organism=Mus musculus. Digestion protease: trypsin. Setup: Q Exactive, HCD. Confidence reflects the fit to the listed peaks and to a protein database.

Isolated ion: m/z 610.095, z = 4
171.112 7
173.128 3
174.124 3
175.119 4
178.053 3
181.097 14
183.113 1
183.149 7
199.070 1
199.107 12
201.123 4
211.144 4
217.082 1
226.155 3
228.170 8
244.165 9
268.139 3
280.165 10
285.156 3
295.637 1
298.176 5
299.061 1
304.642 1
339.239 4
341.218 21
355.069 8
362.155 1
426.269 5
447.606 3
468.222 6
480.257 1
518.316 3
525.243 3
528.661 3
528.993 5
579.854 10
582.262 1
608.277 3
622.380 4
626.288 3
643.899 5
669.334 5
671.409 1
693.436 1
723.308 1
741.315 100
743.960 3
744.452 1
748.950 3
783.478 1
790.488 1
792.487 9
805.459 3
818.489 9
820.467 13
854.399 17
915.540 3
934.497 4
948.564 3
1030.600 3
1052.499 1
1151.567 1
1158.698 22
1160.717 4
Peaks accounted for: 244.17 y_2 +PK; 341.22 y_3 +P; 171.11 y_3^2; 820.47 y_7; 948.56 y_8 +K; 1158.70 y_10 +PL; 579.85 y_10^2; 643.90 y_11^2 +K; 693.44 y_12^2 +V; 743.96 y_13^2 +T; 792.49 y_14^2 +P; 528.66 y_14^3; 268.14 b_2 +(-17.03)-QR; 468.22 b_4 +AE; 525.24 b_5 +G; 626.29 b_6 +T; 741.32 b_7 +D; 854.40 b_8 +I; 1052.50 b_10 +PT; 1151.57 b_11 +V; 226.16 y_2-H2O; 783.48 y_14-H2O^2; 608.28 b_6-H2O; 304.64 b_6-H2O^2; 723.31 b_7-H2O; 362.16 b_7-H2O^2; 173.13 internal-TV-CO; 181.10 internal-PT-H2O; 183.11 internal-TV-H2O; 183.15 internal-IP-CO; 199.07 internal-TD-H2O; 199.11 internal-PT; 201.12 internal-TV; 211.14 internal-IP; 217.08 internal-TD; 228.17 internal-VK; 280.17 internal-PTV-H2O; 298.18 internal-PTV; 339.24 internal-KPL; 426.27 internal-PTVK; 480.26 internal-PRPE; 528.99 y_14^3 M+1
Leading candidate: (-17.03)-QRAEGTDIPTVKPLKPRPEPPK (near certain, 99%)
Modifications: cyclisation to pyroglutamate on the N-terminus
Theoretical neutral mass: 2436.3489 Da
Matched intensity: 82%
Cleavages seen: 14 of 21
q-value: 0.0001
Protein: Zinc finger C2HC domain-containing protein 1A (Zc2hc1a, Q8BJH1)
Residues: 54-75
Organism: Mus musculus
Neutral mass: 2436.351 Da